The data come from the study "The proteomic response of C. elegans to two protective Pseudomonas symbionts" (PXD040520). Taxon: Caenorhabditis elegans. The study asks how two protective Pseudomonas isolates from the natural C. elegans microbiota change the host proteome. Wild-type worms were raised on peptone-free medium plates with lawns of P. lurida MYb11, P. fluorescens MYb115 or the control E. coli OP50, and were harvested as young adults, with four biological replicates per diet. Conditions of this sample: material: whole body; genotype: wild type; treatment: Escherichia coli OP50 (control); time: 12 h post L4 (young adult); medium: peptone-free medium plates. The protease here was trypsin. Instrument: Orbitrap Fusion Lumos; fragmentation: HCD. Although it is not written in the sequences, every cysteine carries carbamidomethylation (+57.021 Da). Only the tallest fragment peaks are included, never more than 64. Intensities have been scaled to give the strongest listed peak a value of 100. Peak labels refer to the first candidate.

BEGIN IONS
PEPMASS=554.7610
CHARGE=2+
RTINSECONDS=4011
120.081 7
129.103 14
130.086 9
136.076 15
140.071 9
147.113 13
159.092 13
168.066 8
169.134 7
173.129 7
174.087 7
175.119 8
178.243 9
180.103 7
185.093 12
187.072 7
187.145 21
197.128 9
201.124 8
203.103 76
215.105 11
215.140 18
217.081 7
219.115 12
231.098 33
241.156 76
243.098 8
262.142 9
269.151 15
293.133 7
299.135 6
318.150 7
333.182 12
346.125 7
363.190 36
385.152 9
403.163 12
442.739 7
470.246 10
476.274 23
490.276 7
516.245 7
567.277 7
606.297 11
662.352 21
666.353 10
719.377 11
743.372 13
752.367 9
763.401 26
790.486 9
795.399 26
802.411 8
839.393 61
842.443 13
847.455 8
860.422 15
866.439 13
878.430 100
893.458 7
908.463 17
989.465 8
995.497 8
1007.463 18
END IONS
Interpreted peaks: 129.103 [y1-H2O], 130.086 [y1-NH3], 147.113 [y1], 159.092 [immonium W], 203.103 [a2], 231.098 [b2], 262.142 [y2], 346.125 [b3], 363.190 [y3], 385.152 [internal-DTW-H2O], 403.163 [internal-DTW], 476.274 [y4], 516.245 [internal-DTWI], 662.352 [y5], 763.401 [y6], 860.422 [y7-H2O], 878.430 [y7], 989.465 [y8-H2O], 1007.463 [y8]
Peptide candidates:
1) TEDTWITDK 99%
Modified residues: none | Theoretical neutral mass: 1107.5084 Da | Matched intensity: 44% | Bond coverage: 8 of 8 | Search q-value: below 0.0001 | Protein: IgGFc-binding protein-like (CELE_T01D3.6, G5EDT4) | Taxon: Caenorhabditis elegans | Measured neutral mass: 1107.507 Da